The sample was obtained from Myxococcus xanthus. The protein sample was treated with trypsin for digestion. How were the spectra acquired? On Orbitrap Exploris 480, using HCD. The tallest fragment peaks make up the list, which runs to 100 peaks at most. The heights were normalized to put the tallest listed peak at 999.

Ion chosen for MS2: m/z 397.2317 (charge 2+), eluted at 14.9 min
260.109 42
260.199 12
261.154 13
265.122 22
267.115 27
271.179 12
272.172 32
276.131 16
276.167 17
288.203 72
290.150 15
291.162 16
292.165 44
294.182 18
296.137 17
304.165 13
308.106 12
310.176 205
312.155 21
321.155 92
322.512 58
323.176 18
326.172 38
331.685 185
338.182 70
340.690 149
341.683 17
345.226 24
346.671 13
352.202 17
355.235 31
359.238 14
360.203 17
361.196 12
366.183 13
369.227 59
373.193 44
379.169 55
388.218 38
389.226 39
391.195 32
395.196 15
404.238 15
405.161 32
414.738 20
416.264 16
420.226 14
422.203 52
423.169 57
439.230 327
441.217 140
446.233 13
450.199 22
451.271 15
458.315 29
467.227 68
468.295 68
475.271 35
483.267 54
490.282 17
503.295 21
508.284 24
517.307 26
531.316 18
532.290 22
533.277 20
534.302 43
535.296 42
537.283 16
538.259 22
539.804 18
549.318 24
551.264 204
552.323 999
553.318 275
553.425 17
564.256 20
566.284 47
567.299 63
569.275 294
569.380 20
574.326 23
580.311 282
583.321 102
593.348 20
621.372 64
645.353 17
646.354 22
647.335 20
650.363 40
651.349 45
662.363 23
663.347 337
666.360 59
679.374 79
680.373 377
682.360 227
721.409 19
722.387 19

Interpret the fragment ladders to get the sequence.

A neutral mass of 792.449 Da follows from the precursor at m/z 397.2317 with charge 2+.

Here is the y series, read from the C-terminus and starting from water plus a proton (19.018):
y2 272.172: +253.154 = a gap that fits P + R (order open)
y3 369.227: +97.055 = P
y4 468.295: +99.068 = V
y5 583.321: +115.026 = D
y6 680.373: +97.052 = P
Between the last y ion and the whole peptide (MH+): 113.08 = L/I

That gives LPDVP[gap 253.154]; these steps do not settle the rest. Leu and Ile weigh the same, so both are written L.

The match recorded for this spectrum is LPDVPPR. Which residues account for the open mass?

253.154 = PR (calculated 253.154)
Calculated mass 792.449 Da; observed 792.449 Da.

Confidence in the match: 98%
Assigned peaks: 272.172 (y_2), 292.165 (y_5²⁺), 294.182 (int VPP), 312.155 (int PDV), 326.172 (b_3), 331.685 (y_6-H2O²⁺), 340.690 (y_6²⁺), 352.202 (y_3-NH3), 369.227 (y_3), 451.271 (y_4-NH3), 468.295 (y_4), 583.321 (y_5), 662.363 (y_6-H2O), 663.347 (y_6-NH3), 680.373 (y_6)